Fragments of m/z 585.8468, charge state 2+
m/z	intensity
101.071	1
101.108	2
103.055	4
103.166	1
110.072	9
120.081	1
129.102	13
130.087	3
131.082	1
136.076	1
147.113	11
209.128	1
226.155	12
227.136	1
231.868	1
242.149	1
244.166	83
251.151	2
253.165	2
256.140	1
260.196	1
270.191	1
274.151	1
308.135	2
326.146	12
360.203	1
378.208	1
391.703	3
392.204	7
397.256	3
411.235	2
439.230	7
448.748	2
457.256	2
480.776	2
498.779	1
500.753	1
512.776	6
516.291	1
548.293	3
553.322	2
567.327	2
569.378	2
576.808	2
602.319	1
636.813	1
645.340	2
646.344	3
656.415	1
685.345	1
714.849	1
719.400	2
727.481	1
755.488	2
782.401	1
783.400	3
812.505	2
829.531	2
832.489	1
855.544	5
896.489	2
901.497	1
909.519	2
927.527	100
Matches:
#1 LRSIVSVGDPK (prob. 99%)
Modified residues: none | Bond coverage: 7 of 10 | Residues whose order the peaks leave open: L1-R2, S3-V5
Peak labels: 101.108 imm. K | 129.102 y1-18 | 130.087 y1-17 | 147.113 y1 | 226.155 y2-18 | 227.136 y2-17 | 244.166 y2 | 253.165 b2-17 | 270.191 b2 | 569.378 b5 | 602.319 y6 | 656.415 b6 | 727.481 a7 | 755.488 b7 | 812.505 b8 | 901.497 y9 | 909.519 b9-18 | 927.527 b9

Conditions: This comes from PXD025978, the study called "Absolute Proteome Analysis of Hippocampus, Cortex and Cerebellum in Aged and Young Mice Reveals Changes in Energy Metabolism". Sample species: Mus musculus. The sample: strain: C57BL/10J; extract: SDS lysate, MED FASP LysC and trypsin digest. Digest: trypsin. Instrument = Q Exactive HF; fragmentation = HCD.